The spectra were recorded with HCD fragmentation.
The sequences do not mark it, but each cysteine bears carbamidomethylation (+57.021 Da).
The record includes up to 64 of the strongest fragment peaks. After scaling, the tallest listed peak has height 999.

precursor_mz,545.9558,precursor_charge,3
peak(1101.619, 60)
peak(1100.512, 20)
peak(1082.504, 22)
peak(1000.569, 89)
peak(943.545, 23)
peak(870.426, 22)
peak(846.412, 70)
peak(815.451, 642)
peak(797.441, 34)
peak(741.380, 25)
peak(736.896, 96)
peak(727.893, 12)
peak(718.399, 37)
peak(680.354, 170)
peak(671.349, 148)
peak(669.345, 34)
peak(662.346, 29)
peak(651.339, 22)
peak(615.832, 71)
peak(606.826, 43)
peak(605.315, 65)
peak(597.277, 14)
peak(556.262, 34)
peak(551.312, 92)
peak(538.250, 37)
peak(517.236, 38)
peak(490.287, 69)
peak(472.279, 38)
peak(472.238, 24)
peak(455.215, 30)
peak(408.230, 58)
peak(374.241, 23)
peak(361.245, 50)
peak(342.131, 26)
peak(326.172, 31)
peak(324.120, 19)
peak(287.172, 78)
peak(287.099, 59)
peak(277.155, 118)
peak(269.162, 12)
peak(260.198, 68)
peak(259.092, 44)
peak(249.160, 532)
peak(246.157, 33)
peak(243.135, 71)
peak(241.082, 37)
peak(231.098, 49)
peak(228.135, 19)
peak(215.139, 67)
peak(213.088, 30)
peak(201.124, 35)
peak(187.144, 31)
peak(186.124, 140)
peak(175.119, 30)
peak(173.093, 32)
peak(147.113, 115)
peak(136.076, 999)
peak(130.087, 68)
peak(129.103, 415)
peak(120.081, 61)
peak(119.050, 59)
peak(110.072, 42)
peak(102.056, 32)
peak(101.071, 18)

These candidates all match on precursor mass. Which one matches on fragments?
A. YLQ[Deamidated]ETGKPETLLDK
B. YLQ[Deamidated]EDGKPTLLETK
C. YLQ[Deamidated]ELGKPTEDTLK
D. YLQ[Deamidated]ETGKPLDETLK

D, namely YLQ[Deamidated]ETGKPLDETLK. b and y ions matched in the spectrum: 13 for A, 9 for B, 10 for C and 17 for D.

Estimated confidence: 0.99
Fragment assignments: 102.056 -> immonium E | 129.103 -> y1-H2O | 130.087 -> y1-NH3 | 136.076 -> immonium Y | 147.113 -> y1 | 186.124 -> int. GK | 187.144 -> int. TL-CO | 213.088 -> int. ET-H2O | 215.139 -> int. TL | 231.098 -> int. ET | 241.082 -> int. Q[Deamidated]E-H2O | 243.135 -> int. LQ[Deamidated] | 249.160 -> a2 | 259.092 -> int. Q[Deamidated]E | 260.198 -> y2 | 269.162 -> int. TGK-H2O | 277.155 -> b2 | 287.172 -> int. TGK | 326.172 -> int. PLD | 361.245 -> y3 | 408.230 -> y7²⁺ | 455.215 -> int. PLDE | 472.279 -> y8²⁺ | 490.287 -> y4 | 551.312 -> y10²⁺ | 556.262 -> int. PLDET | 605.315 -> y5 | 606.826 -> y11-H2O²⁺ | 615.832 -> y11²⁺ | 669.345 -> int. PLDETL | 671.349 -> y12-H2O²⁺ | 680.354 -> y12²⁺ | 718.399 -> y6 | 727.893 -> y13-H2O²⁺ | 736.896 -> y13²⁺ | 797.441 -> y7-H2O | 815.451 -> y7 | 943.545 -> y8 | 1000.569 -> y9 | 1101.619 -> y10